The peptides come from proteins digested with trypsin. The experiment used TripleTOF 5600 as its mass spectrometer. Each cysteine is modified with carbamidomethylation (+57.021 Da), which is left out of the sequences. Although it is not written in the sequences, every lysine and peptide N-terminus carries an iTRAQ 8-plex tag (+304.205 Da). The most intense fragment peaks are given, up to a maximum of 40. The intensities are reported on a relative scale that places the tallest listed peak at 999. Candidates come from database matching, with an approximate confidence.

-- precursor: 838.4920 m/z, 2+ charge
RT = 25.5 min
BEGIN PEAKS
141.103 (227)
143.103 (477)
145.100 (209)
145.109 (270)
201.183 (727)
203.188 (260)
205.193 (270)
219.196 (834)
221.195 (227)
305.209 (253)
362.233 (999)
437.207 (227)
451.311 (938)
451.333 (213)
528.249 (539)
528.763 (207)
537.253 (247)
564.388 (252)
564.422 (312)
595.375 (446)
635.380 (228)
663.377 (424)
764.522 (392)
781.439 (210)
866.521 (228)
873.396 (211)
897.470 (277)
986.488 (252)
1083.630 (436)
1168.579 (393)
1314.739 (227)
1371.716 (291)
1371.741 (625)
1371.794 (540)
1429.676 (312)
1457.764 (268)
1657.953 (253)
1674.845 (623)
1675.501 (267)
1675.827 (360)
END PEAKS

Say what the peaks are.
451.311 y1+ +K, 595.375 y3+ +GS, 866.521 y6+ +SAI, 1314.739 y10+, 362.233 b1+ +G, 663.377 b4+ +PGF, 897.470 b6+ +FS, 635.380 a4+, 305.209 whole tag

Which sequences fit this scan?
GPGFFSAIGSK
Est. probability: 99%
Competing matches: none found